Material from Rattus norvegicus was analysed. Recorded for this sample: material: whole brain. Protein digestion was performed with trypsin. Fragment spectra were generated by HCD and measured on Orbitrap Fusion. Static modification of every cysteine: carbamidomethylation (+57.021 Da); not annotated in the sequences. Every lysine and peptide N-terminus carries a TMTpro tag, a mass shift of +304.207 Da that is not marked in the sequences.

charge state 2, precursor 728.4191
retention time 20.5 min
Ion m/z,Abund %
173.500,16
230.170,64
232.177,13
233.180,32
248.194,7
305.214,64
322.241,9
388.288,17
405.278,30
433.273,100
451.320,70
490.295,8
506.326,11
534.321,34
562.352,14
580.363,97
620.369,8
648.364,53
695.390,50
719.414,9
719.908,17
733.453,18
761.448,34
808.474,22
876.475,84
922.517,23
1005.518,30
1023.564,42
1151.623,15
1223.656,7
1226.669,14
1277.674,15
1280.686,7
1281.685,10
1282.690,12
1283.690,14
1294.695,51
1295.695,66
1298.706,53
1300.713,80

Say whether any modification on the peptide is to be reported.
No modification to report.

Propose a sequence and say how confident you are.
1) QTNLDEK (0.99)

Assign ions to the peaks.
{"305.214": "cleaved tag", "405.278": "a(1)", "433.273": "b(1)", "451.320": "y(1)", "506.326": "a(2)", "534.321": "b(2)", "562.352": "y(2)-H2O", "580.363": "y(2)", "620.369": "a(3)", "648.364": "b(3)", "695.390": "y(3)", "719.414": "precursor-H2O^2+", "719.908": "precursor-NH3^2+", "733.453": "a(4)", "761.448": "b(4)", "808.474": "y(4)", "876.475": "b(5)", "922.517": "y(5)", "1005.518": "b(6)", "1023.564": "y(6)"}